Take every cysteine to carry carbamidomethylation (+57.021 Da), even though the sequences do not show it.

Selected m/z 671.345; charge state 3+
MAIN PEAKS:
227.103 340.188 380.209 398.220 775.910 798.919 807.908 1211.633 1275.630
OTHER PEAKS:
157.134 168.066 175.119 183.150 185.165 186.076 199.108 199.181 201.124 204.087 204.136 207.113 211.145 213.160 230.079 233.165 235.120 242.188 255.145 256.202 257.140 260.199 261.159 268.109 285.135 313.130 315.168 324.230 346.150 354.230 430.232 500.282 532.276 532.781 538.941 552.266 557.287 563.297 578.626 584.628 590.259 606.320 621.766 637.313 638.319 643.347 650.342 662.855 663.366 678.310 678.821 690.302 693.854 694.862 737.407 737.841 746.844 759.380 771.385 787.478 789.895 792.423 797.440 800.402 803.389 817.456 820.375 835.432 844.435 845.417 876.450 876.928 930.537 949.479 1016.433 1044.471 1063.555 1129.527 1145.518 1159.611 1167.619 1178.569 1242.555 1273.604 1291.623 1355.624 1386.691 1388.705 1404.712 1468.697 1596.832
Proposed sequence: LFHPELPDEM[+15.9949]EREILK
Estimated probability: 99%
Molecular formula: C90H142N22O28S; Monoisotopic mass: 2011.0085 Da; Cleavages seen: 10 of 15; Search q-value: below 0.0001; Source protein: GB1/RHD3-type G domain-containing protein (101737960, A0A8R2ANI8); Taxon: Bombyx mori
Peak annotations: y2 at 260.199, y6 at 787.478, y8 at 1063.555, y8(2+) at 532.276, y9 at 1178.569, y10 at 1275.630, y10(2+) at 638.319, y11 at 1388.705, y11(2+) at 694.862, y12(2+) at 759.380, y13(2+) at 807.908, y13(3+) at 538.941, y14(2+) at 876.450, y14(3+) at 584.628, b2 at 261.159, b3 at 398.220, b6 at 737.407, b8 at 949.479, b13(2+) at 820.375, b14(2+) at 876.928, y2-H2O at 242.188, y8-CH4SO(2+) at 500.282, y10-CH4SO at 1211.633, y10-CH4SO(2+) at 606.320, y13-CH4SO(2+) at 775.910, y14-CH4SO(2+) at 844.435, b3-H2O at 380.209, b12-H2O(2+) at 746.844, a2 at 233.165, internal PEL at 340.188, internal PELPD at 552.266, y8(2+) 13C at 532.781

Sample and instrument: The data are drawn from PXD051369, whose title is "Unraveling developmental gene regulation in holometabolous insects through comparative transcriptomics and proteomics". The sample analysed here came from Bombyx mori. Sample conditions: material: whole animal; time: pupa, day 3 post-pupation; stage: pupa. The digest was prepared with trypsin. For these measurements the instrument was Orbitrap Exploris 480 and fragmentation was done by HCD.